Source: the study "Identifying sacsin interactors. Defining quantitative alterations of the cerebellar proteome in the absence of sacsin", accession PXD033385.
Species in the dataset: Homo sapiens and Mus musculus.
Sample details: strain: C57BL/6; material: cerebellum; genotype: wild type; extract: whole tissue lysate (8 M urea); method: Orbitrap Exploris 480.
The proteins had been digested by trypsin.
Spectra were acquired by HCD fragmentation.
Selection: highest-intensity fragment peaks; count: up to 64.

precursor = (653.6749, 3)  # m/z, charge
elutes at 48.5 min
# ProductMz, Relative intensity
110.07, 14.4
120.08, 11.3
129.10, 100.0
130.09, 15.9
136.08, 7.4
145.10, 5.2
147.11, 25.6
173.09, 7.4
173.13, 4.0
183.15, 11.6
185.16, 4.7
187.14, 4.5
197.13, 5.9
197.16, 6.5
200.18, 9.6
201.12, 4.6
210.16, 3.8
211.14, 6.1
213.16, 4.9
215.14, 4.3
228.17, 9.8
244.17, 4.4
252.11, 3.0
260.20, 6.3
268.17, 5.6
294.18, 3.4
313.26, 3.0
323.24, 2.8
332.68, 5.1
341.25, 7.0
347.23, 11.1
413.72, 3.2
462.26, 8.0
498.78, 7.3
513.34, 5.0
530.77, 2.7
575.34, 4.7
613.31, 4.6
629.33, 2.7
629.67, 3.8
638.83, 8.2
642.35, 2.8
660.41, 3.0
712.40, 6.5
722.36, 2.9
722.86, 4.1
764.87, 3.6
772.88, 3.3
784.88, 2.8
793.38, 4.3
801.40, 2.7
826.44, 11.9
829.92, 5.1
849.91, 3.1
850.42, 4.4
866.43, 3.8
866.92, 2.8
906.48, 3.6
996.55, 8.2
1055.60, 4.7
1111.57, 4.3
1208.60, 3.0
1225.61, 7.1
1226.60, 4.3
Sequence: unassigned
Measured neutral mass: 1958.003 Da